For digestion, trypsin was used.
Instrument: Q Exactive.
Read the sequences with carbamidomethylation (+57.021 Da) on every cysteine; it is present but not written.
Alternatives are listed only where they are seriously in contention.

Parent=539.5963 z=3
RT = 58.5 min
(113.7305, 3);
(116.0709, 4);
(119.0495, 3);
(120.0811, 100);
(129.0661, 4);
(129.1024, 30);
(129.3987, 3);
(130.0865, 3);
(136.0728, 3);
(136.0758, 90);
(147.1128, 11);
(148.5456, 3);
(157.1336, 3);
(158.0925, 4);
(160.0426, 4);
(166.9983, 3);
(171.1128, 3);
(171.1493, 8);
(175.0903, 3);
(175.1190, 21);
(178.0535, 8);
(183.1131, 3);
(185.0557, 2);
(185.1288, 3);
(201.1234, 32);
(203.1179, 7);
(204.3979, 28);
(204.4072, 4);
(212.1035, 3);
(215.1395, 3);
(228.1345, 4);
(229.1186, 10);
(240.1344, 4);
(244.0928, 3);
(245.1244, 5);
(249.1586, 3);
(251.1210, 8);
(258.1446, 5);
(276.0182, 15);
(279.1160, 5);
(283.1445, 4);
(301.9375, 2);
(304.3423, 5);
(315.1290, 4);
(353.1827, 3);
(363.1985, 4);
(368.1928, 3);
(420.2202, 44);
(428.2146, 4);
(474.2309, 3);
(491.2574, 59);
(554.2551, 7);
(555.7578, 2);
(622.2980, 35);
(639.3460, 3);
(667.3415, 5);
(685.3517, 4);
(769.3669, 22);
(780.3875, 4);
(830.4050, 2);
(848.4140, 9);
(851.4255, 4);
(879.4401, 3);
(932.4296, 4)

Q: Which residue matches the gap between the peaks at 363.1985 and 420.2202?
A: Between the peaks lies a gap of 57.0217, matching glycine (G), for which the residue mass is 57.0215.

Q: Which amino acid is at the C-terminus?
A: That is arginine (R).

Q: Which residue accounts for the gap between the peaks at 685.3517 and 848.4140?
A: Taking the difference yields 163.0623, in agreement with tyrosine (Y), residue mass 163.0633.

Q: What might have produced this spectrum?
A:
#1 EKQDAIYFMAGTSR (confidence 0.99)

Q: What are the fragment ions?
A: y1 175.1190; y3 363.1985; y4 420.2202; y5 491.2574; y6 622.2980; y7 769.3669; y8 932.4296; b2 258.1446; b4++ 251.1210; b6 685.3517; b7 848.4140; y1-NH3 158.0925; y2-NH3 245.1244; y5-NH3 474.2309; b2-H2O 240.1344; b3-H2O 368.1928; b5-H2O 554.2551; b6-H2O 667.3415; b7-H2O 830.4050; internal-AG 129.0661; internal-AI-CO 157.1336; internal-AI 185.1288; internal-QD 244.0928; internal-FM 279.1160; internal-QDA 315.1290; internal-QDAI 428.2146; imm. F 120.0811; imm. Y 136.0758